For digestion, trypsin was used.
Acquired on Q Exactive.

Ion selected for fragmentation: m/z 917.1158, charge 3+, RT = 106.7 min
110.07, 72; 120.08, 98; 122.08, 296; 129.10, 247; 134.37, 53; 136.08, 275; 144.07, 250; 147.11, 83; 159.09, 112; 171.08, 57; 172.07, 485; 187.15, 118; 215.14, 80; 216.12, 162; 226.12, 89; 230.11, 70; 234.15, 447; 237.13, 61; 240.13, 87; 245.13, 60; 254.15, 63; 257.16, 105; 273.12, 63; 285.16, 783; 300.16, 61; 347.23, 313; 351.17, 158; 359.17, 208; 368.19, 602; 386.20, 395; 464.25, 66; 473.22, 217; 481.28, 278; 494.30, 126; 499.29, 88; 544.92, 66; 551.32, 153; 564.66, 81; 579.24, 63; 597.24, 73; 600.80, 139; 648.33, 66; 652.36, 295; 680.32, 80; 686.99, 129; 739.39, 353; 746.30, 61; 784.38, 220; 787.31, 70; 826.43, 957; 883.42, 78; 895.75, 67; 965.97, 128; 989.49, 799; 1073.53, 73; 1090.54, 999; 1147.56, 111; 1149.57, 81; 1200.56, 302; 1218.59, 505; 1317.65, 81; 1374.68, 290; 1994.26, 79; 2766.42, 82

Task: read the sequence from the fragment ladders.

Precursor m/z 917.1158, charge 3+, neutral mass 2748.326 Da.

The y series goes from the C-terminus, and its starting value is water plus a proton (19.018):
y1 147.11: +128.09 = K
y2 234.15: +87.04 = S
y3 347.23: +113.08 = L/I
y4 494.30: +147.07 = F
y5 551.32: +57.02 = G
y6 652.36: +101.04 = T
y7 739.39: +87.03 = S
y8 826.43: +87.04 = S
y9 989.49: +163.06 = Y
y10 1090.54: +101.05 = T
y11 1218.59: +128.05 = Q
y12 1317.65: +99.06 = V
y13 1374.68: +57.03 = G
Last y ion to whole peptide (MH+): 1374.65 = a gap, left open

b-ion series, N-terminus onward, starting at 1.007 (a proton):
b2 172.07: +171.06 = possibly G + N (order not shown)
b3 285.16: +113.09 = L/I
b4 386.20: +101.04 = T
b5 499.29: +113.09 = L/I

From b 499.29, y 1374.68 and the neutral mass: 876.37 = a gap, left open

Reading, N- to C-terminus: <171.06>LTL<876.37>GVQTYSSTGFLSK (unresolved stretches are given as masses). L stands for leucine or isoleucine, which have the same mass.

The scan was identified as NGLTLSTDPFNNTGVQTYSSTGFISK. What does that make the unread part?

171.06 = NG (calculated 171.064)
876.37 = STDPFNNT (calculated 876.361)
Its calculated mass is 2748.324 Da, and the precursor gives 2748.326.

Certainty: 0.99
What each peak is: 120.08 (F immonium), 129.10 (y1-H2O), 136.08 (Y immonium), 147.11 (y1), 172.07 (b2), 187.15 (int LT-CO), 215.14 (int LT), 230.11 (int QT), 234.15 (y2), 257.16 (a3), 273.12 (int NTG), 285.16 (b3), 347.23 (y3), 359.17 (int PFN), 368.19 (b4-H2O), 386.20 (b4), 473.22 (int PFNN), 481.28 (b5-H2O), 494.30 (y4), 499.29 (b5), 551.32 (y5), 600.80 (y11-H2O++), 652.36 (y6), 739.39 (y7), 784.38 (b8-H2O), 826.43 (y8), 965.97 (y18-NH3++), 989.49 (y9), 1073.53 (y10-NH3), 1090.54 (y10), 1218.59 (y11), 1317.65 (y12), 1374.68 (y13)